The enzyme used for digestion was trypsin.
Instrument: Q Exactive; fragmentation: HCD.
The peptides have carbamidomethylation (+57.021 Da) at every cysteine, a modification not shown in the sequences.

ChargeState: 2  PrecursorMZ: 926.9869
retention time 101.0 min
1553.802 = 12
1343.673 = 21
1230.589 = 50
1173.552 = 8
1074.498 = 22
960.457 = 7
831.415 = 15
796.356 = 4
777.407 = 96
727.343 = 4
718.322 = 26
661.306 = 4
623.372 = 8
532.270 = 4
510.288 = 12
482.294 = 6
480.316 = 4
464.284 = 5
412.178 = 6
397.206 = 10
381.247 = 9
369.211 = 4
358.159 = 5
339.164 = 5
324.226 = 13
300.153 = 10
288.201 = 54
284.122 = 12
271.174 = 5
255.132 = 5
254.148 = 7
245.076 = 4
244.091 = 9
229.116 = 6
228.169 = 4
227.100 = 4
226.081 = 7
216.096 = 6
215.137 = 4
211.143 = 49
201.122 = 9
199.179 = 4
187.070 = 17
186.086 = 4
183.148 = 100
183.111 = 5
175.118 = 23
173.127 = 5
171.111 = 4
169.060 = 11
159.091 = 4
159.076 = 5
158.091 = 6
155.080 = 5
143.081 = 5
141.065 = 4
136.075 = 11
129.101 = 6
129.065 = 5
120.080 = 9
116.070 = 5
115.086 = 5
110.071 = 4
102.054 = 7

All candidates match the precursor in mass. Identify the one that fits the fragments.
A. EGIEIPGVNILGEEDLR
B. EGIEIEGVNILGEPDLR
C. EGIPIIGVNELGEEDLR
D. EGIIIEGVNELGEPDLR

C, that is, EGIPIIGVNELGEEDLR. Matched fragment ions of the b and y series: 10 for A, 6 for B, 16 for C and 6 for D.

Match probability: 99%
Fragment annotation: a1 (102.054) | y1-NH3 (158.091) | a2 (159.076) | b2-H2O (169.060) | internal-GI (171.111) | y1 (175.118) | internal-IP-CO (183.148) | b2 (187.070) | internal-DL-CO (201.122) | internal-IP (211.143) | internal-NE-CO (216.096) | internal-NE-H2O (226.081) | internal-DL (229.116) | internal-NE (244.091) | internal-ED (245.076) | y2-NH3 (271.174) | y2 (288.201) | b3 (300.153) | internal-IPI (324.226) | internal-EDL (358.159) | a4 (369.211) | internal-GIPI (381.247) | b4 (397.206) | internal-PIIGV (480.316) | a5 (482.294) | b5 (510.288) | y4 (532.270) | b6 (623.372) | y5 (661.306) | y14^2 (777.407) | y7 (831.415) | y8 (960.457) | y9 (1074.498) | y11 (1230.589) | y12 (1343.673) | y14 (1553.802)